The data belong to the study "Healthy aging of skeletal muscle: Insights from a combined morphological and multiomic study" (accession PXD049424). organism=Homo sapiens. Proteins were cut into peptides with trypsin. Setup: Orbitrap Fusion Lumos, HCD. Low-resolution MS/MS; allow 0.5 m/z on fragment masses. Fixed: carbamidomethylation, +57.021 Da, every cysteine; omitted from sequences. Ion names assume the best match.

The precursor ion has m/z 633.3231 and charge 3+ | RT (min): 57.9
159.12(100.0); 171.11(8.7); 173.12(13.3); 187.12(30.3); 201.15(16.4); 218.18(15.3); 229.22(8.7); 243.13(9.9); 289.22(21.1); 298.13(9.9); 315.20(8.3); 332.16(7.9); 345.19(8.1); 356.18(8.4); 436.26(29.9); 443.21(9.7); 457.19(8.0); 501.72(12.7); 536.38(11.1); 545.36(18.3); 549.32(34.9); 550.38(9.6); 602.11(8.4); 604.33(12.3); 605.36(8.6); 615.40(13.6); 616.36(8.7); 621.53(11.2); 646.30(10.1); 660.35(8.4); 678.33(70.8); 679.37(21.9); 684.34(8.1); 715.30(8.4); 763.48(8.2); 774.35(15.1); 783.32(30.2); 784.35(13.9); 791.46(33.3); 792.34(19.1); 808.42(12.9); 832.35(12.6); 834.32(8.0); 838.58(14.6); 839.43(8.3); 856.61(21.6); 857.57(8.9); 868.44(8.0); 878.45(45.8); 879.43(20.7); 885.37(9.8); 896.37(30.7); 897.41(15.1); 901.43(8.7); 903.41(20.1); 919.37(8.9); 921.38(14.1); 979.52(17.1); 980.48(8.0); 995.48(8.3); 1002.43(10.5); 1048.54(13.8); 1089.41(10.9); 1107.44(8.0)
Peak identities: imm. W 159.12; b2 187.12; y2-NH3 201.15; y2 218.18; y3 289.22; a3 345.19; y4 436.26; b9-H2O++ 501.72; b10-H2O++ 545.36; y5 549.32; y5 M+1 550.38; y6-H2O 660.35; y6 678.33; y6 M+1 679.37; y14++ 763.48; y7 791.46; y7 M+1 792.34; b7 832.35; y15++ 856.61; y8 878.45; y8 M+1 879.43; b8-H2O 901.43; b8 919.37; y9 979.52; y9 M+1 980.48; b9-H2O 1002.43; b10 1107.44
Call: SVWKDDTSTSLELFAAK - 99%
PTMs: none
Chemical formula: C85H132N20O29
Calculated mass: 1896.9469 Da
Error: +0.3 ppm
Backbone bonds with an ion: 11 of 16
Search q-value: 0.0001
Taxon: Homo sapiens
Observed mass: 1896.947 Da
Order not fixed by the main ion series: S1-V2, K4-T7, A16-K17